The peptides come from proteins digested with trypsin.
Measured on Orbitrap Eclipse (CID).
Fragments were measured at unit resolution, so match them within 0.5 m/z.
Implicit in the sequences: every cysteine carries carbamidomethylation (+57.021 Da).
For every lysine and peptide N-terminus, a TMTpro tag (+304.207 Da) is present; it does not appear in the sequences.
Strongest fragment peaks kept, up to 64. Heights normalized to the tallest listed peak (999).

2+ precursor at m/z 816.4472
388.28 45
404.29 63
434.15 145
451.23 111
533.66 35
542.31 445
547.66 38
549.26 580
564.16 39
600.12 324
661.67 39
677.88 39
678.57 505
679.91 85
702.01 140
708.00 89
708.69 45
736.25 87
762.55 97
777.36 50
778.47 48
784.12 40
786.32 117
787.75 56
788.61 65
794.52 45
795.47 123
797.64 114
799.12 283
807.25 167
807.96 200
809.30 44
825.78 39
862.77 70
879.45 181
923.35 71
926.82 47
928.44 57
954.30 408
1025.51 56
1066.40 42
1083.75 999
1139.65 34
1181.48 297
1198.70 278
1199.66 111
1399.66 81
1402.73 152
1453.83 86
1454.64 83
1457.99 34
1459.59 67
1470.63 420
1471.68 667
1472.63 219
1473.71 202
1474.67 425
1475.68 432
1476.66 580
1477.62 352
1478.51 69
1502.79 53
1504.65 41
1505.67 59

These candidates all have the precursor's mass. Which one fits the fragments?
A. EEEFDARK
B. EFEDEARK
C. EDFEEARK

Option C: EDFEEARK.

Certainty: 98%
Fragment assignments: 451.23 (y1); 678.57 (y3); 404.29 (y4²⁺); 1083.75 (y6); 542.31 (y6²⁺); 1198.70 (y7); 600.12 (y7²⁺); 434.15 (b1); 549.26 (b2); 954.30 (b5); 1025.51 (b6); 1181.48 (b7); 1199.66 (y7 iso1)